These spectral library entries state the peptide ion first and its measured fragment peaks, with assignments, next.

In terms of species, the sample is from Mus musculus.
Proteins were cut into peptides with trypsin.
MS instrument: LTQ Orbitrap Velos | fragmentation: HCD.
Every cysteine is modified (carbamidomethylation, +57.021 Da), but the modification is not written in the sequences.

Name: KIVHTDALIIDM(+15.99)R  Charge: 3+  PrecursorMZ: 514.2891
110.072 29 Imm-H
115.087 6
120.081 29
129.102 40
130.086 8
131.118 9
136.075 15
143.118 5
147.113 17
158.092 13 y1-NH3
173.128 8
175.119 36 y1
183.113 8
183.150 7
197.129 8
197.164 5
199.179 17
200.141 6
201.125 7
210.024 7
215.139 16
225.124 7
228.135 12
237.133 14
242.149 12
244.166 7
258.155 100 y2-CH4SO
288.120 5 internal-TDA
322.154 41 y2
339.184 22 b6-NH3++
347.698 14 b6++
354.142 6 internal-HTD
369.215 6
373.184 19 y3-CH4SO
383.214 10 b7++
425.180 8 internal-HTDA
428.216 6
437.179 15 y3
453.210 8 internal-VHTD
486.266 35 y4-CH4SO
524.250 7
538.261 8
544.323 7 b10-NH3++
550.263 26 y4
551.273 7
566.283 6
589.320 6
599.352 32 y5-CH4SO
626.272 9
637.339 12
638.321 5
663.356 10 y5
672.381 6
687.391 5
702.403 6
747.414 6 b7-H2O
748.397 6 b7-NH3
765.426 15 b7
766.408 5
783.472 7 y7-CH4SO
786.468 8
801.459 6
878.529 11
879.503 6
Probability: 99%

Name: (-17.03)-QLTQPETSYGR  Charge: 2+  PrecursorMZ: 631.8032
101.071 33 Imm-Q
102.055 10 Imm-E
110.071 25
112.087 7 Imm-R-NH3
115.086 6
116.071 5
119.082 16
120.080 14
129.066 7
129.102 35
130.086 10
136.076 15 Imm-Y
147.113 13
158.092 12 y1-NH3
171.149 5
173.129 11
175.119 43 y1
181.098 4
185.093 6
185.165 13
187.143 7
195.077 6
197.128 17 a2
199.108 10 internal-PE-CO
200.141 5
210.026 13
212.103 23 internal-TQ-H2O
213.160 5
225.125 16 b2
226.120 8 internal-QP
227.104 15 internal-PE
230.113 23 internal-TQ
231.106 5
232.140 10 y2
276.165 11
308.161 19 b3-H2O
312.161 5
325.187 20 internal-LTQ-H2O
326.171 26 b3
328.147 8 internal-PET
343.197 5 internal-LTQ
378.176 5 y3-NH3
395.203 9 y3
397.174 4
405.197 8 y7++
415.179 5
436.218 10 b4-H2O
451.205 5
460.218 10 y8-H2O++
482.242 15 y4
485.742 4
565.278 6 y5-H2O
583.285 30 y5
613.334 5
614.317 9
627.319 5
694.312 4 y6-H2O
712.319 13 y6
728.381 8
753.333 5
791.360 7 y7-H2O
792.350 6 y7-NH3
809.377 100 y7
920.406 5 y8-NH3
Probability: 99%

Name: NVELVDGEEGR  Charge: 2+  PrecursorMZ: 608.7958
84.045 6 Imm-E-H2O
84.081 22
86.097 47 Imm-L/I
88.040 7 Imm-D
101.072 4
102.055 10 Imm-E
110.071 25
112.087 6 Imm-R-NH3
116.071 4
120.081 9
127.086 10
129.102 38
130.066 4
130.086 11
136.076 7
141.102 16
143.117 21
147.113 17
157.134 7
158.092 10 y1-NH3
169.097 19
171.113 11
173.128 5
175.118 33 y1
185.164 4
186.124 100 a2
187.072 4 internal-GE
197.092 6 b2-NH3
197.130 4
199.070 3
201.124 7 internal-VE-CO
204.133 10
214.118 42 b2
215.137 6 internal-EL-CO
229.120 8 internal-VE
232.140 17 y2
235.115 8
240.137 4
243.134 6 internal-EL
248.160 6
267.110 4
283.142 4
284.127 4
284.195 4
309.111 4
326.141 6
343.161 25 b3
345.231 4
355.072 5
361.183 10 y3
409.217 4
472.240 8
547.246 57 y5
550.801 4
559.791 11
645.248 4 y6-NH3
662.273 24 y6
703.356 3
761.348 23 y7
832.409 6
874.426 17 y8
931.492 5
985.462 5
1003.462 18 y9
Probability: 99%